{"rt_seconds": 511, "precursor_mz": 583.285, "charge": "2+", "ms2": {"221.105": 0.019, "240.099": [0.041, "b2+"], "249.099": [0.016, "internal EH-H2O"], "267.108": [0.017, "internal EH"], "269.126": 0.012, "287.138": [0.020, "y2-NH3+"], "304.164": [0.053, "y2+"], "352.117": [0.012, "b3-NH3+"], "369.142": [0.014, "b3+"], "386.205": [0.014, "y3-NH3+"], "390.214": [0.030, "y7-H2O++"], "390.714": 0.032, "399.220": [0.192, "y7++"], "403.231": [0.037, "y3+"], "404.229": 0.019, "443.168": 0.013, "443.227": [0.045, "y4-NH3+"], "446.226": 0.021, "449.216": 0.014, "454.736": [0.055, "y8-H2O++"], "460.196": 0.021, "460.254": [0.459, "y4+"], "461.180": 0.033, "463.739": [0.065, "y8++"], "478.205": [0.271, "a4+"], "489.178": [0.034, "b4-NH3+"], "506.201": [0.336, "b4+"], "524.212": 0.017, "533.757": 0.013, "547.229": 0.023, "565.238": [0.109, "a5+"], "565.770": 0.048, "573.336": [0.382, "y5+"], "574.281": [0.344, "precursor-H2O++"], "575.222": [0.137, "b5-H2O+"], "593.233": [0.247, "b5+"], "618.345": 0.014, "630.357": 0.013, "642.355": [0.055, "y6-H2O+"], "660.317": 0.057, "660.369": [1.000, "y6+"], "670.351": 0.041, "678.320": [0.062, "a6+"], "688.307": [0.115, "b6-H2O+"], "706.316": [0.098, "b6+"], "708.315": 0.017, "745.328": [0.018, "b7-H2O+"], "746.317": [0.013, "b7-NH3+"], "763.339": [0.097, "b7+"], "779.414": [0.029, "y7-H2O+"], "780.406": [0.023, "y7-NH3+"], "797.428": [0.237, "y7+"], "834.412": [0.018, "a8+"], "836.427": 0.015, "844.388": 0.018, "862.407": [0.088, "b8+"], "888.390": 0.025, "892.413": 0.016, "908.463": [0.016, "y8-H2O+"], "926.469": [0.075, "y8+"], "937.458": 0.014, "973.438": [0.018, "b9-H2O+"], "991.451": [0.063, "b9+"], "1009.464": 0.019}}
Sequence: (-18.01)-EQEHSIGVER
Confidence: 75%
Neutral mass: 1164.555 Da

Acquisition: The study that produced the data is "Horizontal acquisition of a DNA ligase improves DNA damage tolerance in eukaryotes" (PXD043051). The origin of the sample is Adineta vaga. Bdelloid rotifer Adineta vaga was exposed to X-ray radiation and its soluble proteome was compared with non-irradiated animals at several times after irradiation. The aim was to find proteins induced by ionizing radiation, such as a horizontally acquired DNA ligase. Recorded for this sample: material: whole animal soluble protein extract. enzyme=trypsin. Run on timsTOF Pro.